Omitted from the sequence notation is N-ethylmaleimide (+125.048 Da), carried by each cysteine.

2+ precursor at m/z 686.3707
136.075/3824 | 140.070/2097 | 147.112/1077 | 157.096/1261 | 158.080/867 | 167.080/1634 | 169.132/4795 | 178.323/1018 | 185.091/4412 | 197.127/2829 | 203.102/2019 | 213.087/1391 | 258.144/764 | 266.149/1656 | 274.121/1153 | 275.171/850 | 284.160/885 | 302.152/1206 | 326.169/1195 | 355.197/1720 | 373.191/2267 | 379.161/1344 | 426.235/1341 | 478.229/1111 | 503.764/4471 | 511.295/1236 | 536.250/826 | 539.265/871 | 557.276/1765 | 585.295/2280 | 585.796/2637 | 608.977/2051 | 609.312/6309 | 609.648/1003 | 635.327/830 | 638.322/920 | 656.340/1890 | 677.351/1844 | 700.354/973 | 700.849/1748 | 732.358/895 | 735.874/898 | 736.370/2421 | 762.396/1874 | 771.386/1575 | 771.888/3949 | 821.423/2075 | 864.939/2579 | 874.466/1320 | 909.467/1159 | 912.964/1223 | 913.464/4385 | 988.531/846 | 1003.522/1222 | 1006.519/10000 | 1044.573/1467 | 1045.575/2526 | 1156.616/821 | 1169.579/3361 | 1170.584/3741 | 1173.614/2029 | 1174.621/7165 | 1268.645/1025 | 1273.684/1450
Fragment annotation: none made
What it could be: not identified
Measured neutral mass: 1370.727 Da

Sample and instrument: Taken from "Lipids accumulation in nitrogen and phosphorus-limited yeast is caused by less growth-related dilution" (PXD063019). Organisms in this study: Yarrowia lipolytica and Rhodotorula toruloides. Conditions of this sample: strain: IFO0880; material: cells; method: label-free data-dependent acquisition, Orbitrap Fusion Lumos. Digestion was done with trypsin. Fragmentation = HCD.